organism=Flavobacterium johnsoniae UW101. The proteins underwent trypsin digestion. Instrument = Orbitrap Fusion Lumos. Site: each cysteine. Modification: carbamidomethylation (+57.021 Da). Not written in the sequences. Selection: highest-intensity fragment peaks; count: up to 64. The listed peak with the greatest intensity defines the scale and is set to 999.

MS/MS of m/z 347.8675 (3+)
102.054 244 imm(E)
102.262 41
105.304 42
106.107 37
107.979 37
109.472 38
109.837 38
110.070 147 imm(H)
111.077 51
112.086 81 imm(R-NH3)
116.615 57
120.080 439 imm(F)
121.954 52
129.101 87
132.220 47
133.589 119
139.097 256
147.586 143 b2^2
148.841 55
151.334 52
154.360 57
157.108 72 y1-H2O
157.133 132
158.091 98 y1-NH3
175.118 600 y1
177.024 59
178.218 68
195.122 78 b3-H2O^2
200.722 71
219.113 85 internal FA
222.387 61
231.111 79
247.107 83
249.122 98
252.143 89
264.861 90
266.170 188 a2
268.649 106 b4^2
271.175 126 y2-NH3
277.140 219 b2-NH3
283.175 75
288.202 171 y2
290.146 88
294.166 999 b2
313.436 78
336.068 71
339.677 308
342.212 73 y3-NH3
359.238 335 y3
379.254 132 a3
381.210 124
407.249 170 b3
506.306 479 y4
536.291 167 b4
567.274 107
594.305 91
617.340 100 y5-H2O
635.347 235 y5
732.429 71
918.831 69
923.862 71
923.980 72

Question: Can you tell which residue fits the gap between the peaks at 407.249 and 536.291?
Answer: It works out to 129.042, which fits glutamate (E) (residue mass 129.043).

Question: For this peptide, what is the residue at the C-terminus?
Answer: R (arginine).

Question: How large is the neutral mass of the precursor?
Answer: Neutral mass = 3 × (m/z − 1.00728) = 1040.581 Da.

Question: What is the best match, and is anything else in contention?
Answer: RHIEFAIR
Confidence in the match: 0.99